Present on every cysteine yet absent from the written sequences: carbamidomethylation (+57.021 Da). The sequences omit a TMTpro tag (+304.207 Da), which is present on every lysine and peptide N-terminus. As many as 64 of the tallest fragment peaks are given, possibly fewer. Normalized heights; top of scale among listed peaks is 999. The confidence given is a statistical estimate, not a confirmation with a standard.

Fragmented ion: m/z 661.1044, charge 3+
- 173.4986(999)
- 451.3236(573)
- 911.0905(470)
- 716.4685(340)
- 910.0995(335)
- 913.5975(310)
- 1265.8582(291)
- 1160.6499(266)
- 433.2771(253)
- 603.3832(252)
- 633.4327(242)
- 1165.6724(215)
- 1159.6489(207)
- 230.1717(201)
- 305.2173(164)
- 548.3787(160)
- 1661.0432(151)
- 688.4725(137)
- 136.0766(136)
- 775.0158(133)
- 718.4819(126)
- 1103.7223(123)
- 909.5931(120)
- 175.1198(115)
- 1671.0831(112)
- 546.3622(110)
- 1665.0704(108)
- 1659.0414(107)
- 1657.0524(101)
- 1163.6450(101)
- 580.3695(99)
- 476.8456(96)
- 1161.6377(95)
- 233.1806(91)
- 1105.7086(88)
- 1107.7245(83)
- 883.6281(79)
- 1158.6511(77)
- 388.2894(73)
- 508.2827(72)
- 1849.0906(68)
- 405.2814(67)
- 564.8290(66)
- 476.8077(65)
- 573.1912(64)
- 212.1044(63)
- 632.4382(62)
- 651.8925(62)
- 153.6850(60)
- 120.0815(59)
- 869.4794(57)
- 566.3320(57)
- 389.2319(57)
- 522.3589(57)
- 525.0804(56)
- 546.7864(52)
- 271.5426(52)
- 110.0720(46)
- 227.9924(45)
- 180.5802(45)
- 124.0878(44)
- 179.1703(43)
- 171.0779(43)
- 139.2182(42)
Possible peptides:
* QLGLPTALKK (prob. 0.99)
Elemental formula: C73[13C]21H164N16[15N]6O22; Mass error: -0.2 ppm
Interpreted peaks: 305.2173: cleaved tag | 405.2814: a1 | 433.2771: b1 | 451.3236: y1 | 546.3622: b2 | 603.3832: b3 | 633.4327: y6(2+) | 688.4725: a4 | 716.4685: b4 | 718.4819: y8(2+) | 883.6281: y2 | 1265.8582: y6

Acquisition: Sample: Mus musculus. Digestion was done with trypsin. The instrument in this experiment was Orbitrap Fusion; ions were fragmented by HCD.